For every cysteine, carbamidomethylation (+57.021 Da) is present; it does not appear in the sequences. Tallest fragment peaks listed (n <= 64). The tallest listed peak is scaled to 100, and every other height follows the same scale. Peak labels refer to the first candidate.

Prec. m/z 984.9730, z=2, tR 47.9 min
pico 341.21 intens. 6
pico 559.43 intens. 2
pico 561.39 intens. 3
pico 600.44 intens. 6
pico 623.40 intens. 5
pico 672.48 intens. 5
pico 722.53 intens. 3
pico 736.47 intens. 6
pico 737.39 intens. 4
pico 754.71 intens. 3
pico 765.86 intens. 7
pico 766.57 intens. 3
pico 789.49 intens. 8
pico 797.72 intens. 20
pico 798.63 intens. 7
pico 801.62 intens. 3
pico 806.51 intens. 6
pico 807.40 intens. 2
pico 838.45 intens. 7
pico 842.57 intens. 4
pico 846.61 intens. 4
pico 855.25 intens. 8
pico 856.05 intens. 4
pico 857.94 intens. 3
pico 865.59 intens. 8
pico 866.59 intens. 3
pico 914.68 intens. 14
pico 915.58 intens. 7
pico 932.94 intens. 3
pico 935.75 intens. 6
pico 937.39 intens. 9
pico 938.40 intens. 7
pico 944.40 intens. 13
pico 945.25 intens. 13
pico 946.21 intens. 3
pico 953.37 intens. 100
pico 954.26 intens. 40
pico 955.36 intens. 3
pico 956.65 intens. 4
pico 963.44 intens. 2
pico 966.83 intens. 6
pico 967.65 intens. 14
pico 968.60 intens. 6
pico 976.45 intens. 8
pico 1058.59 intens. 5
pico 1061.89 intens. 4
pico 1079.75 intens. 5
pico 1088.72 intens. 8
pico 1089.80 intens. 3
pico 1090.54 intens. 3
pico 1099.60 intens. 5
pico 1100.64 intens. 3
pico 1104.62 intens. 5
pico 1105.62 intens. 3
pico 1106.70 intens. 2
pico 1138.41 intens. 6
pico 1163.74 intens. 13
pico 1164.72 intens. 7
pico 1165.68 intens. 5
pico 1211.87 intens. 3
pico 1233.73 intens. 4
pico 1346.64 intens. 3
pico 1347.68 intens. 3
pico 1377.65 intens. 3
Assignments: 623.40: y5, 736.47: y6 +L, 865.59: y7 +E, 1163.74: y10 +GKL, 797.72: y14^2, 855.25: y15^2 +D, 806.51: b7, 1104.62: b10 +GKL, 1233.73: b11 +E, 1346.64: b12 +L, 1088.72: y9-18, 559.43: b5-18, 789.49: b7-17, 807.40: b7 isotope, 866.59: y7 isotope, 1105.62: b10 isotope, 1164.72: y10 isotope, 1347.68: b12 isotope
Top hit: LFDSNNDGKLELTEM[Oxidation]AR
Confidence: 0.90
PTMs: oxidation on M15 | Monoisotopic mass: 1967.9259 Da | Explained intensity: 23% | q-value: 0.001 | Protein: Calbindin (Calb1, P12658) | Protein positions: 153-169

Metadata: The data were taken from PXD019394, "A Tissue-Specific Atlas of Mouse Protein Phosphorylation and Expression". The sample was taken from Mus musculus. Experimental condition: run type: fraction series; material: brain; extract: whole proteome, in-gel tryptic digest; fraction: 10. The protease here was trypsin. MS/MS on LTQ Orbitrap, fragmentation by CID. Fragments were measured at unit resolution, so match them within 0.5 m/z.